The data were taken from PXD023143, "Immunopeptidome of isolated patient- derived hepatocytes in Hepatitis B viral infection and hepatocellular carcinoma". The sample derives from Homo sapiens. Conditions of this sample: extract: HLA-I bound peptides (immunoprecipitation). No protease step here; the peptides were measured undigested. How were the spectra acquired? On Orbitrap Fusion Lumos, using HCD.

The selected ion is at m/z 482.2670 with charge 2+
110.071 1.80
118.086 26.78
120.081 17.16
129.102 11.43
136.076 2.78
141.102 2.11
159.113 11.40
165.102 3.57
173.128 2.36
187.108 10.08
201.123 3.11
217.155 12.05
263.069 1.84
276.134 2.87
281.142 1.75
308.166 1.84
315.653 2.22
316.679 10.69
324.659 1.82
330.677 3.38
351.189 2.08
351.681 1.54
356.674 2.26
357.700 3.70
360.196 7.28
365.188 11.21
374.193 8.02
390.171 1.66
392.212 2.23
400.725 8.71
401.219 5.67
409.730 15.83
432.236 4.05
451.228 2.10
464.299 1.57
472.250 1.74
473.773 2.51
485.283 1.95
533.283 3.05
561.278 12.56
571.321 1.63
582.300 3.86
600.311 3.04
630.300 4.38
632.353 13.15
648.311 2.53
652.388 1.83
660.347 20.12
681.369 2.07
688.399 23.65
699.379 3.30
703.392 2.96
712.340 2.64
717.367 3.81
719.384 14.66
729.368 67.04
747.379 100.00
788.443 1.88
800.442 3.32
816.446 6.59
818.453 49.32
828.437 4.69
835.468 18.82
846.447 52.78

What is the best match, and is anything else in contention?
FQREVSVV (confidence 99%)

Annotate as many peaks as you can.
118.09 y1, 120.08 immonium F, 159.11 int VS-28, 187.11 int VS, 217.16 y2, 276.13 b2, 281.14 b4(2+), 330.68 b5(2+), 365.19 b6-18(2+), 374.19 b6(2+), 432.24 b3, 472.25 int REVS, 533.28 a4, 561.28 b4, 632.35 a5, 660.35 b5, 688.40 y6, 719.38 a6, 729.37 b6-18, 747.38 b6, 818.45 a7, 828.44 b7-18, 846.45 b7

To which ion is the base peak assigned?
m/z 747.379 is labelled b6, which refers to the first 6 residues (FQREVS), charge 1+.

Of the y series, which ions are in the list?
y1, y2 and y6.